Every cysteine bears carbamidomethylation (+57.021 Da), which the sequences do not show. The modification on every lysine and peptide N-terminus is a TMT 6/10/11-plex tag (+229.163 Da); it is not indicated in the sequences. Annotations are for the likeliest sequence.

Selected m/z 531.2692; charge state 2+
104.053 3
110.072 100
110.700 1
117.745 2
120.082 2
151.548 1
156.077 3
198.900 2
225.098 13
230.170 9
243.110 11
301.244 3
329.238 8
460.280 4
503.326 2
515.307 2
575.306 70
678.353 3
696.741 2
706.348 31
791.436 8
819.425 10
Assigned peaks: y(2) = 243.110, b(1) = 329.238, b(2) = 460.280, b(3) = 575.306, b(4) = 706.348, b(5) = 819.425, y(2)-H2O = 225.098, a(1) = 301.244, a(4) = 678.353, a(5) = 791.436, immonium M = 104.053, immonium H = 110.072, cleaved tag = 230.170
Potential peptides: {"VMDMLHS": "95%"}
Calculated mass: 1060.5248 Da
Mass error: -0.9 ppm
Explained intensity: 94%
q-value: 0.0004
Taxon: Homo sapiens
Termini: one end was not made by the enzyme
Order not fixed by the main ion series: H6-S7

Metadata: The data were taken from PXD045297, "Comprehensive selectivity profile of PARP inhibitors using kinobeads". organism=Homo sapiens. Experimental condition: material: lysate mix of HEK293, K-562, HepG2 cells and placenta; method: kinobeads pull-down, TMT labelled. The protease used was trypsin.